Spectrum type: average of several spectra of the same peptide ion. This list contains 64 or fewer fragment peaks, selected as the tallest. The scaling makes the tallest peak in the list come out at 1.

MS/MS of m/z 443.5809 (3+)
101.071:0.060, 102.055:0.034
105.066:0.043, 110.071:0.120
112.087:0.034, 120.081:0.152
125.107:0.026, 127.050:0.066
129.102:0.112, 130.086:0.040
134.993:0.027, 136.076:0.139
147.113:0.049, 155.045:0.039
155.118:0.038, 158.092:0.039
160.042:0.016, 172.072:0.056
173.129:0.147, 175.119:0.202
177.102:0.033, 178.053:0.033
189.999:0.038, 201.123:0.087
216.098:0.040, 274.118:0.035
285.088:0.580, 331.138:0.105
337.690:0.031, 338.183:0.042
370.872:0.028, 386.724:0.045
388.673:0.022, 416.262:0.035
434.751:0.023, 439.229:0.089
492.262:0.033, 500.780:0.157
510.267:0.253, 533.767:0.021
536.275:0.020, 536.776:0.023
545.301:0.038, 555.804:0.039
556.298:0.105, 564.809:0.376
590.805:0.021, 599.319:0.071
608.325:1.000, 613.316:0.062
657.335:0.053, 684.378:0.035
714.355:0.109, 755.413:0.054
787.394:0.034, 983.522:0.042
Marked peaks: y1 +R (175.119), y3 +QI (416.262), y4 +E (545.301), y6²⁺ +AR (386.724), y8²⁺ +DL (500.780), y9²⁺ +Q (564.809), y10²⁺ +S (608.325), b2 +LS (201.123), y1-NH3 (158.092), y5-NH3 (684.378), y6-NH3 (755.413), y7-NH3²⁺ (434.751), y8-NH3 (983.522), y8-NH3²⁺ (492.262), y9-H2O²⁺ (555.804), y9-NH3²⁺ (556.298), y10-H2O²⁺ (599.319), a2 (173.129), internal SQ (216.098), Q immonium (101.071), E immonium (102.055), R-NH3 immonium (112.087)
Top hit: LSQDLAREQIR
Confidence in the match: very high
Alternatives: -
PTMs: none | Chemical formula: C55H97N19O19 | Calculated monoisotopic mass: 1327.7208 Da | Backbone bonds with an ion: 7 of 10 | Source protein: Outer membrane protein TolC (tolC, P02930) | Location: 250-260 | Organism: Escherichia coli | Order not shown by the fragments: D4-L5, A6-R7, Q9-I10

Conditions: Source organism: Escherichia coli. Fragmentation type: HCD.